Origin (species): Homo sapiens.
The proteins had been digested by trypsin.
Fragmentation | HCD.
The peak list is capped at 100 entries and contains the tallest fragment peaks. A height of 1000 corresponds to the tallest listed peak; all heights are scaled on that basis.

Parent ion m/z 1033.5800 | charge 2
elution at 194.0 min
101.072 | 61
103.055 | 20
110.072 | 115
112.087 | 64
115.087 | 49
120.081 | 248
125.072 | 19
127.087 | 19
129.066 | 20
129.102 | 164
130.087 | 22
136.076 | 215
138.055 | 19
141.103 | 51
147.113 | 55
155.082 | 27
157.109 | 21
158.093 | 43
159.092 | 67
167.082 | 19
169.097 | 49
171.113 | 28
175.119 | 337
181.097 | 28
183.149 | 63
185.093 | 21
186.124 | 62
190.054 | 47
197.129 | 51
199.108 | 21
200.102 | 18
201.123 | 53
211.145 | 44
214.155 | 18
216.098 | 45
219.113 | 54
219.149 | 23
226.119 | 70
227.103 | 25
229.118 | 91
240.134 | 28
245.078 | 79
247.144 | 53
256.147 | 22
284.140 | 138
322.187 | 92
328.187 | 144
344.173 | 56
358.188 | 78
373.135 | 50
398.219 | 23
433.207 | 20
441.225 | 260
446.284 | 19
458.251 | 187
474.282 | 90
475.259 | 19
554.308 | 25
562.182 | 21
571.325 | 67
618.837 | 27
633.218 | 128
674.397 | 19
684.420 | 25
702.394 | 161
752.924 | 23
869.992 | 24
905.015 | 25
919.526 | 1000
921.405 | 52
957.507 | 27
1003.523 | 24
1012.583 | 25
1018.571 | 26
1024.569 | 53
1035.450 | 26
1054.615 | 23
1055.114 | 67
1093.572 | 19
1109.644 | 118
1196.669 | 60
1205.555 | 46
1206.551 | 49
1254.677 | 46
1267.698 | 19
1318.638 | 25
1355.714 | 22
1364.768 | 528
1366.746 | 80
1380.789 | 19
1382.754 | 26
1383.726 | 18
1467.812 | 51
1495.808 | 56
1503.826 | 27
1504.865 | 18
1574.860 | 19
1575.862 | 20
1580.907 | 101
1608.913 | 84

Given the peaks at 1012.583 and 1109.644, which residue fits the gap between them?
The gap is 97.061, which matches proline (P), residue mass 97.053.

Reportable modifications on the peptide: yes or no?
No reportable modification.

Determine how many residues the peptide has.
18 residues in total.

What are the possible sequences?
LDVFARPASPSLQLLPWR
Confidence: very strong, 99%
Next best: none

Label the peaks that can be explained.
101.072: immonium Q, 112.087: immonium R-NH3, 120.081: immonium F, 141.103: int. PA-CO, 157.109: y1-H2O, 158.093: y1-NH3, 159.092: immonium W, 167.082: int. SP-H2O, 169.097: int. PA, 175.119: y1, 183.149: int. LP-CO, 185.093: int. SP, 201.123: a2, 211.145: int. LP, 219.113: int. FA, 219.149: int. VF-CO, 229.118: b2, 247.144: int. VF, 284.140: int. PW, 328.187: b3, 344.173: y2-NH3, 433.207: int. DVFA, 441.225: y3-NH3, 458.251: y3, 474.282: int. VFAR, 475.259: b4, 554.308: y4-NH3, 618.837: b12-H2O++, 674.397: a6, 684.420: y5, 702.394: b6, 869.992: y15++, 919.526: y16++, 957.507: b9, 1012.583: y8, 1024.569: precursor-H2O++, 1109.644: y9, 1196.669: y10, 1254.677: b12, 1364.768: y12, 1382.754: b13, 1503.826: y13-NH3, 1580.907: a15, 1608.913: b15

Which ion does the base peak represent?
m/z 919.526 is assigned as y16++, that is, the last 16 residues (VFARPASPSLQLLPWR), charge 2+.

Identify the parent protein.
RelA-associated inhibitor (PPP1R13L, Q8WUF5), residues 272 to 289.

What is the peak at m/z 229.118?
The signal at m/z 229.118 corresponds to b2, namely the first 2 residues (LD), charge 1+.

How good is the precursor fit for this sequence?
m/z calculated: 1033.5809. Resulting error: -0.9 ppm.